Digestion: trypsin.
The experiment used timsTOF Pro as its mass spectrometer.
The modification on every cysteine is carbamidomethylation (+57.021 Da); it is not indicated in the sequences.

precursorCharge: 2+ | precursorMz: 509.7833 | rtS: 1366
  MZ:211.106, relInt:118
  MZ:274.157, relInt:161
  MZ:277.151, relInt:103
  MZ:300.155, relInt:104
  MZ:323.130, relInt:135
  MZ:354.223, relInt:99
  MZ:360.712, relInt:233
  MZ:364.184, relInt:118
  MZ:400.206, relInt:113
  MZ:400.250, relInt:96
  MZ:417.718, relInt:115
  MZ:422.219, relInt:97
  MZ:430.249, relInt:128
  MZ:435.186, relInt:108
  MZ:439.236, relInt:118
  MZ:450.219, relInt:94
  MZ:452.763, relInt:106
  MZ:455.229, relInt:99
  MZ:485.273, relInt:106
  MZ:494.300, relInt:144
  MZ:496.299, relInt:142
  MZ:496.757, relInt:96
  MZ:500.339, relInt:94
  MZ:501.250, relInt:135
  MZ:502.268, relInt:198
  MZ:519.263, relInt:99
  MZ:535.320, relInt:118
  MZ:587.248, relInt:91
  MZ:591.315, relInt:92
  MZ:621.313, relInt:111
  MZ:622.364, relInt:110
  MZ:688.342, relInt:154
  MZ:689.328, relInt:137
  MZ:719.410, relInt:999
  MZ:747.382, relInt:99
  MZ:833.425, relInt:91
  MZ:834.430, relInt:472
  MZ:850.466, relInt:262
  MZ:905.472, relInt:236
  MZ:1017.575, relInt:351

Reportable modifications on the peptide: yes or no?
No, there is none to report.

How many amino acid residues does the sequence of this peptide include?
A total of 9 residues.

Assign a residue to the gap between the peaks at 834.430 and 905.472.
Measured gap 71.042 versus residue mass 71.037: a match to alanine (A).

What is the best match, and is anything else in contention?
LADPQLYAK
Posterior probability: 99%

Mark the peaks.
- b3, 300.155
- y3-NH3, 364.184
- y7++, 417.718
- y4, 494.300
- int. PQLY, 502.268
- b6-NH3, 621.313
- y5, 622.364
- y6, 719.410
- y7, 834.430
- y8, 905.472

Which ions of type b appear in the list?
b3.

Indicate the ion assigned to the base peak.
m/z 719.410 = y6; the last 6 residues (PQLYAK), charge 1+.

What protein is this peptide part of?
ABC transporter, ATP-binding protein (BruAb1_1738, Q57BC8), residues 559 to 567.